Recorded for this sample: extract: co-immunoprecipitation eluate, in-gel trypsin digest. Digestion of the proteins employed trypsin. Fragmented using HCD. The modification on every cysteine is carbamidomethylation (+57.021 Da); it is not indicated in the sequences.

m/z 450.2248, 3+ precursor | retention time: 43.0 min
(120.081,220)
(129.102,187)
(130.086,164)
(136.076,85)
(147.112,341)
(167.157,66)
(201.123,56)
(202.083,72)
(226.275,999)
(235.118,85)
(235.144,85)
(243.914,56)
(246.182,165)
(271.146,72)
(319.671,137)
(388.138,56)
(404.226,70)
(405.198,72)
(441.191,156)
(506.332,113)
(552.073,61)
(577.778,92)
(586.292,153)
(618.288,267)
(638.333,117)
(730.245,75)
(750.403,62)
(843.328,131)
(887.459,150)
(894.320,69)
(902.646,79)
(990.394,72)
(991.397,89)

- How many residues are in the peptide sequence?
  Its length is 11 residues.

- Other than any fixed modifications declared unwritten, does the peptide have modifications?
  Yes, this peptide carries oxidation on M4.

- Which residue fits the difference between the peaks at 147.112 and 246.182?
  Peak-to-peak difference 99.070; matches valine (V), residue mass 99.068.

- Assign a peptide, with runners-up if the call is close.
  LSNM[Oxidation]HEDLFVK - near certain

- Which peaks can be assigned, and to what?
  y1 (147.112), y2 (246.182), y4 (506.332), y6 (750.403), y7 (887.459), y10^2 (618.288), b2 (201.123), b7 (843.328), y1-H2O (129.102), y1-NH3 (130.086), y10-CH4SO^2 (586.292), immonium F (120.081)

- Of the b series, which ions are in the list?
  b2 and b7.

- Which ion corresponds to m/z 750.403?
  Identity of m/z 750.403: y6 - the last 6 residues (EDLFVK), charge 1+.